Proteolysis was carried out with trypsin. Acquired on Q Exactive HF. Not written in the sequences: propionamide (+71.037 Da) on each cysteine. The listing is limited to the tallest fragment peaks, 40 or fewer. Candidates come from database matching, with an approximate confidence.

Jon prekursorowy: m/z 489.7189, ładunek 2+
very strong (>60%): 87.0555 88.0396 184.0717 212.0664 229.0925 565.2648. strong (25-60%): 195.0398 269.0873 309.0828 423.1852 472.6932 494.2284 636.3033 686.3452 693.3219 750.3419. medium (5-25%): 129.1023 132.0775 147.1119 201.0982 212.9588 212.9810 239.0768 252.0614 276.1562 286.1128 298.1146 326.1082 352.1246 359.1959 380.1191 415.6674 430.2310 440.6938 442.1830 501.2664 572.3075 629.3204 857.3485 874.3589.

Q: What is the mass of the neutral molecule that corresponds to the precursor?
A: 977.423 Da; that is (m/z − 1.00728) times 2.

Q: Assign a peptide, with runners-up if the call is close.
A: NNGGAAAM[Oxidation]EK (very strong)

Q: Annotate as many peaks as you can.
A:
* 87.0555 = a1
* 129.1023 = y1-H2O
* 147.1119 = y1
* 201.0982 = a2
* 212.0664 = b2-NH3
* 229.0925 = b2
* 269.0873 = b3-NH3
* 276.1562 = y2
* 286.1128 = b3
* 326.1082 = b4-NH3
* 423.1852 = y3
* 430.2310 = y4-CH4SO
* 494.2284 = y4
* 501.2664 = y5-CH4SO
* 565.2648 = y5
* 629.3204 = y7-CH4SO
* 636.3033 = y6
* 686.3452 = y8-CH4SO
* 693.3219 = y7
* 750.3419 = y8

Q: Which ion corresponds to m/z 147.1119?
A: The ion at m/z 147.1119 is y1, corresponding to the last residue (K), charge 1+.

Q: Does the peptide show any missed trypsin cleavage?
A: No site was missed.

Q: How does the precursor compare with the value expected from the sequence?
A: Calculated m/z 489.7191 implies an error of -0.4 ppm.